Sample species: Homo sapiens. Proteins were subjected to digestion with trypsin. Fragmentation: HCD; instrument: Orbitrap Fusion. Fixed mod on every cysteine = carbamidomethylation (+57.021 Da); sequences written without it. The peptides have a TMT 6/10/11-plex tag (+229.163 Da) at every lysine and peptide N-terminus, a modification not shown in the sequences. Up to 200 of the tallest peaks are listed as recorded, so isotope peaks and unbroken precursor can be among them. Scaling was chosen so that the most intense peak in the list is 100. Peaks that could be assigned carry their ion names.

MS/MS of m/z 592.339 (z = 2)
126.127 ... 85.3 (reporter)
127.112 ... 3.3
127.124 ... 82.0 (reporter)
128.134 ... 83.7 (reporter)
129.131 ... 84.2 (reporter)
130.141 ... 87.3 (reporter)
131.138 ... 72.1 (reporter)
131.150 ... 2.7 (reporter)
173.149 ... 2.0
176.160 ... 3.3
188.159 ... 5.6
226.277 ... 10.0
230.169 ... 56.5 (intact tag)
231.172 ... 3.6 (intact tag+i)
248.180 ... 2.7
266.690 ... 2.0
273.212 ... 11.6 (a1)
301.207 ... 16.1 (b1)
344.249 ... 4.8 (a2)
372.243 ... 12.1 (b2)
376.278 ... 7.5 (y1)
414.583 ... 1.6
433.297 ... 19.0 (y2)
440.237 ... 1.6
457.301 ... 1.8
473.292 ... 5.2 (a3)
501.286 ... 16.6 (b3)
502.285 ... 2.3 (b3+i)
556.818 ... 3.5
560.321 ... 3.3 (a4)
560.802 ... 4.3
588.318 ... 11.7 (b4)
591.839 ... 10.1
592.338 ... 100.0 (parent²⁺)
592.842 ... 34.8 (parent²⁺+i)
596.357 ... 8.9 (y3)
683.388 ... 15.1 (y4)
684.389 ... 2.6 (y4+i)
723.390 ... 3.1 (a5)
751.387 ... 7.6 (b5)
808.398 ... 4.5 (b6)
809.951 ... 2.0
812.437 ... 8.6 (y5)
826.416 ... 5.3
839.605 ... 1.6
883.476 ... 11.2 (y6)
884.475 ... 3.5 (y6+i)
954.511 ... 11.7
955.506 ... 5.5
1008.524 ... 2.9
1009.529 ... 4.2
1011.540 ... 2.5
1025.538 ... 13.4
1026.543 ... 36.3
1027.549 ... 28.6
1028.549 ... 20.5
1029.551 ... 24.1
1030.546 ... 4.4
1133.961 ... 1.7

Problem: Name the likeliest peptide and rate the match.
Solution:
1. AAESYGK [secure, 99%]

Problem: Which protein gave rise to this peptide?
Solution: General transcription factor 3C polypeptide 3 (GTF3C3, Q9Y5Q9), residues 475 to 481.

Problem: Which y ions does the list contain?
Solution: y1, y2, y3, y4, y5 and y6.

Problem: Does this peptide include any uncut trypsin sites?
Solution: The peptide contains none.

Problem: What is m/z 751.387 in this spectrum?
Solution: The ion at m/z 751.387 is b5, corresponding to the first 5 residues (AAESY), charge 1+.